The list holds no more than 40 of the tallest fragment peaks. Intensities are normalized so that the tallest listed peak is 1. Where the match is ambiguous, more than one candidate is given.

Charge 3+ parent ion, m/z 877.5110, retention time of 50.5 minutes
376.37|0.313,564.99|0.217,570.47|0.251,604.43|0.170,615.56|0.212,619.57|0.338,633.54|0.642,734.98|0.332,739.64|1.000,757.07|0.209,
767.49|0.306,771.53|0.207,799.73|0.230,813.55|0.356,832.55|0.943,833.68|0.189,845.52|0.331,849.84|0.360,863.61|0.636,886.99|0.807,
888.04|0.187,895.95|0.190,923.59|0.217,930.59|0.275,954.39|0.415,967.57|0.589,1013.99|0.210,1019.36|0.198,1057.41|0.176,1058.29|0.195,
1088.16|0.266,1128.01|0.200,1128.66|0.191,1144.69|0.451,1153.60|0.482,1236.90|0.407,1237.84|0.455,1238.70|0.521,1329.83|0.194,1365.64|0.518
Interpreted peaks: 376.37 -> y1, 604.43 -> y3, 767.49 -> y4, 967.57 -> y6, 1153.60 -> y8, 1365.64 -> y10, 930.59 -> y12^2, 1088.16 -> y15^2, 1144.69 -> y16^2, 771.53 -> b5, 564.99 -> b6^2, 633.54 -> b7^2, 739.64 -> b9^2, 832.55 -> b11^2, 1013.99 -> b14^2, 1128.01 -> b16^2, 923.59 -> b13-H2O^2
Suggested sequence: (tmt)-ILSVEK(tmt)HPDADSLYVEK(tmt)
Confidence: confident
Mods: a TMT 6/10/11-plex tag on the N-terminus, a TMT 6/10/11-plex tag on K6 and a TMT 6/10/11-plex tag on K17
Elemental formula: C111[13C]12H199N24[15N]3O35
Theoretical neutral mass: 2629.4936 Da
Error: +6.7 ppm
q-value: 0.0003
Protein match: Tyrosine--tRNA ligase, cytoplasmic (Yars1, Q91WQ3)
Position in protein: 375-391
Measured neutral mass: 2629.511 Da
Order taken from the database: S3-E5, P8-D9, A10-D11, S12-L13, V15-E16

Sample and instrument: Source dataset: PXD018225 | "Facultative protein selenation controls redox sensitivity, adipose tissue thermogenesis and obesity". Derived from Mus musculus. Digestion was done with trypsin. The instrument was LTQ Orbitrap Velos, and the fragmentation method was CID. Fragments were measured at unit resolution, so match them within 0.5 m/z.